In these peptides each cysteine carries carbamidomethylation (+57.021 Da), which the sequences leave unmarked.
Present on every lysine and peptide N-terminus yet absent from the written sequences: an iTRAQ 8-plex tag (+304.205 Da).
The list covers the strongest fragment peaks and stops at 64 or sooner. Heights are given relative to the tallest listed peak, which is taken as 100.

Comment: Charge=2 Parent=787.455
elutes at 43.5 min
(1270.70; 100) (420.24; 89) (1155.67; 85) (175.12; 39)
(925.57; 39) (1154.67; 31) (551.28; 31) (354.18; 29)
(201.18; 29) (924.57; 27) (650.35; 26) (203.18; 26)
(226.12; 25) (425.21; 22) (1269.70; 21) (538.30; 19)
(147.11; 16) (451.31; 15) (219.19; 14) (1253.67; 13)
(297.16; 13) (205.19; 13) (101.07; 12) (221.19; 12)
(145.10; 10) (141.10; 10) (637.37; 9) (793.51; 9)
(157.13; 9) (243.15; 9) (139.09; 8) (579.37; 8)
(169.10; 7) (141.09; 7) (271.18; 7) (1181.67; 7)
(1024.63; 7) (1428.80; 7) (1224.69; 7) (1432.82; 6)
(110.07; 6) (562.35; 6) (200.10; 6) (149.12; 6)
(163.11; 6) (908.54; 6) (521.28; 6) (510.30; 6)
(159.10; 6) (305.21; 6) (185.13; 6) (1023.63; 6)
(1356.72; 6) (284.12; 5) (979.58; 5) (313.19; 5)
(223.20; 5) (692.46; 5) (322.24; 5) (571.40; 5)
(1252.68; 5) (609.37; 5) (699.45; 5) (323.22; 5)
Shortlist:
1) N(deam)MVPQQALVIR (99%)
Modifications: deamidation on N1; Formula: C62[13C]7H120N19[15N]O19S; Bond coverage: 6 of 10; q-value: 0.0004
Assignments:
101.07	imm(Q)
175.12	y1
271.18	y2-NH3
313.19	internal-QAL
354.18	internal-PQQ
420.24	b1
425.21	internal-PQQA
538.30	internal-PQQAL
551.28	b2
571.40	y5
637.37	internal-PQQALV
650.35	b3
699.45	y6
924.57	y8
1023.63	y9
1024.63	y9 isotope
1154.67	y10
1269.70	b9-NH3

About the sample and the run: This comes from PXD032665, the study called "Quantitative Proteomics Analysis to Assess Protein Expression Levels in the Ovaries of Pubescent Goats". Species sampled: Capra hircus. Sample details: strain: Anhui white goat; material: ovary; itraq mix: prepubertal and pubertal ovaries. The proteins were cleaved with trypsin. The instrument in this experiment was Q Exactive HF.